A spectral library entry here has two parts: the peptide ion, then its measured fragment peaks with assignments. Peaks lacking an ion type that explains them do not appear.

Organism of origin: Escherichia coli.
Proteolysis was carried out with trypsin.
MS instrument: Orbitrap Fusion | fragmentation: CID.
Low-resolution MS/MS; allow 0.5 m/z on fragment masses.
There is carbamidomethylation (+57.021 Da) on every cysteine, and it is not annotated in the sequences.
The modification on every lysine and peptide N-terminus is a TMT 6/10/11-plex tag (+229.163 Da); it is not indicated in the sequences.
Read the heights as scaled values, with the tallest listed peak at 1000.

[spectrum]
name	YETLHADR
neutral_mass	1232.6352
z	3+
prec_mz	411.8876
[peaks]
175.05; 363 y(1)+
249.59; 1000 y(4)++
289.95; 151 y(2)+
306.00; 117 y(5)++
356.81; 235 y(6)++
361.12; 801 y(3)+
362.10; 177 y(3)+ isotope
405.88; 971 precursor-H2O+++
437.28; 270 b(5)++
498.25; 682 y(4)+
499.25; 121 y(4)+ isotope
522.21; 202 b(2)+
530.25; 549 b(7)++
605.28; 153 b(3)-H2O+
623.33; 418 b(3)+
624.21; 119 b(3)+ isotope
736.35; 632 b(4)+
737.41; 167 b(4)+ isotope
Certainty: 99%

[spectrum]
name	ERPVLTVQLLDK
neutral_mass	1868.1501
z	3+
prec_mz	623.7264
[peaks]
376.26; 1000 y(1)+
491.31; 813 y(2)+
513.03; 294 b(7)++
576.78; 985 b(8)++
604.36; 806 y(3)+
605.31; 396 y(3)+ isotope
618.08; 566 precursor-H2O+++
633.30; 215 b(9)++
689.82; 291 b(10)++
717.44; 441 y(4)+
747.93; 817 b(11)++
824.46; 247 b(5)+
Certainty: 99%

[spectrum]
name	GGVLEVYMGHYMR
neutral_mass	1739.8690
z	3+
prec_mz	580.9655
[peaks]
392.68; 220 b(6)++
397.82; 211 y(6)++
469.13; 210 y(3)+
479.29; 487 y(7)++
528.66; 259 y(8)++
556.29; 213 b(4)+
606.22; 225 y(4)+
663.28; 795 y(5)+
664.27; 201 y(5)+ isotope
685.31; 898 b(5)+
686.28; 228 b(5)+ isotope
784.35; 1000 b(6)+ or b(12)++
794.30; 523 y(6)+
795.49; 215 y(6)+ isotope
947.49; 254 b(7)+
957.35; 417 y(7)+
Certainty: 99%

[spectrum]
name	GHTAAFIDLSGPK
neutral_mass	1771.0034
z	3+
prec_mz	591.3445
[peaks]
376.22; 349 y(1)+
407.95; 188 b(6)++
464.48; 155 b(7)++
473.30; 768 y(2)+
474.39; 95 y(2)+ isotope
521.85; 516 b(8)++
530.35; 647 y(3)+
531.41; 104 y(3)+ isotope
578.41; 797 b(9)++
612.95; 472 b(10)-H2O++
617.33; 489 y(4)+
618.32; 119 y(4)+ isotope
621.98; 1000 b(10)++
650.48; 677 b(11)++
698.88; 163 b(12)++
730.33; 83 y(5)+
845.52; 119 y(6)+
Certainty: 99%

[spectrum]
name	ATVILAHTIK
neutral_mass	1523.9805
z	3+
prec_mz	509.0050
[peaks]
355.31; 92 b(5)-H2O++
364.33; 90 b(5)++ or y(4)++
376.27; 82 y(1)+
468.21; 97 b(7)++
483.20; 30 b(3)-H2O+
489.24; 202 y(2)+
490.37; 25 y(2)+ isotope
501.34; 14 b(3)+
503.14; 1000 precursor-H2O+++
518.96; 89 b(8)++
566.44; 44 b(9)-H2O++
575.43; 24 b(9)++
590.36; 152 y(3)+
614.31; 54 b(4)+
615.46; 13 b(4)+ isotope
727.45; 103 y(4)+ or b(5)+
798.48; 202 y(5)+ or b(6)+
Certainty: 99%